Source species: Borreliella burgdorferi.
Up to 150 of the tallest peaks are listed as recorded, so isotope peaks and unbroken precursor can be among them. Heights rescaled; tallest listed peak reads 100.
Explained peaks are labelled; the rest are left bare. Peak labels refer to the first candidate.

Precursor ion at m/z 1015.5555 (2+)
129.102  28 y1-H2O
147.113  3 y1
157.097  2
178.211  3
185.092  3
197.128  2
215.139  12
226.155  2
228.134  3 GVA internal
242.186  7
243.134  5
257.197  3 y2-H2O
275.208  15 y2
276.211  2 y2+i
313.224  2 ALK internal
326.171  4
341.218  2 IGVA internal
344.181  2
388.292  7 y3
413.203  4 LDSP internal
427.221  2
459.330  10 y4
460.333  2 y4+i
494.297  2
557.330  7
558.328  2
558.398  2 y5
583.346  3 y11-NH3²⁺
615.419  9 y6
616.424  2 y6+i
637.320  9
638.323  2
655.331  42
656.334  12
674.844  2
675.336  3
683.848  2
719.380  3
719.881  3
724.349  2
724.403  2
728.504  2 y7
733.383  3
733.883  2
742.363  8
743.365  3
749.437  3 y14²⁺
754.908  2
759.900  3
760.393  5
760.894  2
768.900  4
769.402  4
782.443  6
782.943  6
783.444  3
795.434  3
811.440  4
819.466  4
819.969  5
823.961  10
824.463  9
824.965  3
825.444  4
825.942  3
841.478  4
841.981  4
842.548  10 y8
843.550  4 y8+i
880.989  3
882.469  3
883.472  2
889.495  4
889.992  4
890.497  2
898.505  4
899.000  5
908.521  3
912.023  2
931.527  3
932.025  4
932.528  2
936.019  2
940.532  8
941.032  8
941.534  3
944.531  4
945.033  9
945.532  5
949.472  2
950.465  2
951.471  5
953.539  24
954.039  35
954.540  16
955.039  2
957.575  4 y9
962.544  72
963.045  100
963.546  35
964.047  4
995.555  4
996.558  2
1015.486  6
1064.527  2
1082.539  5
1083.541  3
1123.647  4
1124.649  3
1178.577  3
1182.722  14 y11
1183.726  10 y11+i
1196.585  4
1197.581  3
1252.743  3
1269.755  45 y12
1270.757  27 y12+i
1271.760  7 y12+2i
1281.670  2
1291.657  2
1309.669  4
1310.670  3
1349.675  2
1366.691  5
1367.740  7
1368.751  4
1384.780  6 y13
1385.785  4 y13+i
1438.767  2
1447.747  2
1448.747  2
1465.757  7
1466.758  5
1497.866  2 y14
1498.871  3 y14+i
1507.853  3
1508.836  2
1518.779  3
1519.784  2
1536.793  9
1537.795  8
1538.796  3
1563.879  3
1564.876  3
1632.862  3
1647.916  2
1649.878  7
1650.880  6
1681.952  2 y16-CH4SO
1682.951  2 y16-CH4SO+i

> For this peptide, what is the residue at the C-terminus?
Lysine, i.e. K.

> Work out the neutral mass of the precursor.
Using (m/z − 1.00728) × 2, the mass is 2029.096 Da.

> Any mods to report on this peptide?
Yep: acetylation on the N-terminus and oxidation on M4.

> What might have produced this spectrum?
[Acetyl]-EITM[Oxidation]LDSPKDNIGVALKK - fairly confident

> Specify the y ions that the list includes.
y1, y2, y3, y4, y5, y6, y7, y8, y9, y11, y12, y13 and y14.

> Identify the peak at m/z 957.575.
m/z: 957.575 | Ion: y9 | Description: the last 9 residues (DNIGVALKK), charge 1+